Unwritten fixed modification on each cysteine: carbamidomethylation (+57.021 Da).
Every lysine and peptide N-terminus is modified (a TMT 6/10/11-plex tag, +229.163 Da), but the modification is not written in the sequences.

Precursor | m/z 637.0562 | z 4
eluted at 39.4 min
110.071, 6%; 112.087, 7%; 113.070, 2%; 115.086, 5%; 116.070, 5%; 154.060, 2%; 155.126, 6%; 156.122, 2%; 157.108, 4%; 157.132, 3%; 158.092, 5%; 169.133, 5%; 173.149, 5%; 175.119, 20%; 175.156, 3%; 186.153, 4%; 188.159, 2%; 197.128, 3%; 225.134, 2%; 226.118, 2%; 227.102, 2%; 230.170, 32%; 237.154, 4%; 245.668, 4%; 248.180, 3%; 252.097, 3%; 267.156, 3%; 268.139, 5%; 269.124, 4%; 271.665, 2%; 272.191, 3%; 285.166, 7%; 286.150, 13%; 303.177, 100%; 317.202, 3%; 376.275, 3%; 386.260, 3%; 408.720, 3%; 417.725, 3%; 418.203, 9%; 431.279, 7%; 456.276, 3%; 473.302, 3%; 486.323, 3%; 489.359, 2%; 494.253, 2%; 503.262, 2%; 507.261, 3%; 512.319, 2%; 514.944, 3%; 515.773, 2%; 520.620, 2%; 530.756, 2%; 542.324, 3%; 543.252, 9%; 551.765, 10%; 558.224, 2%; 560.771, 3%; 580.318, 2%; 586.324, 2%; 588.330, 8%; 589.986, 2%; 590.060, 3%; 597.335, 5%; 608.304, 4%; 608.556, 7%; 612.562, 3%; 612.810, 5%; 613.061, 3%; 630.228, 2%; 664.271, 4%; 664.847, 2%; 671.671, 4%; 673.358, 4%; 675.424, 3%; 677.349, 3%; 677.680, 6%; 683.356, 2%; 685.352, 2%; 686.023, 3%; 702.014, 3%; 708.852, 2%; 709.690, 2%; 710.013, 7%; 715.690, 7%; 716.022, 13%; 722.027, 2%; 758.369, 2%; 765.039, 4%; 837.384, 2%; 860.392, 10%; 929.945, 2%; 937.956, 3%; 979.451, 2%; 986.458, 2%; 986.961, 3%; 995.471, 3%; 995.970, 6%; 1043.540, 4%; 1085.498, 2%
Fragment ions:
112.087 Imm-R-NH3
157.108 y1-H2O
158.092 y1-NH3
169.133 int(PV-CO)
175.119 y1
197.128 int(PV)
230.170 cleaved tag
237.154 b2(2+)
271.665 b3-H3PO4(2+)
285.166 y2-H2O
286.150 y2-NH3
303.177 y2
317.202 b1
418.203 y3
456.276 b2-NH3
473.302 b2
486.323 int(QK)
494.253 b6-H3PO4(2+)
542.324 b3-H3PO4
551.765 b7-H3PO4(2+)
558.224 int(PVMDD)
612.562 p-H3PO4(4+)
612.810 p-H3PO4(4+) iso1
613.061 p-H3PO4(4+) iso2
664.271 y5
664.847 y9-NH3(2+)
671.671 b12(3+)
673.358 y9(2+)
710.013 b13(3+)
860.392 y7
Candidate sequences: {"SRS[Phospho]CREDQKPVMDDQR": "high"}
Modifications: phosphorylation on S3
Mass error: -0.9 ppm
Share of listed intensity explained: 54%
Protein: HLA class II histocompatibility antigen gamma chain (CD74, P04233)
Species: Homo sapiens
Residues whose order the peaks leave open: S3-D7, Q8-K9, P10-V11

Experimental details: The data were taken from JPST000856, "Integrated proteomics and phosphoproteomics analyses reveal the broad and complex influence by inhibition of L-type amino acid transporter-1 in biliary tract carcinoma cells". Organism(s): Homo sapiens. Experimental condition: strain: HuCCT1; material: biliary tract cancer cells; extract: IMAC phosphopeptide enrichment. Enzyme: trypsin. The instrument in this experiment was Q Exactive.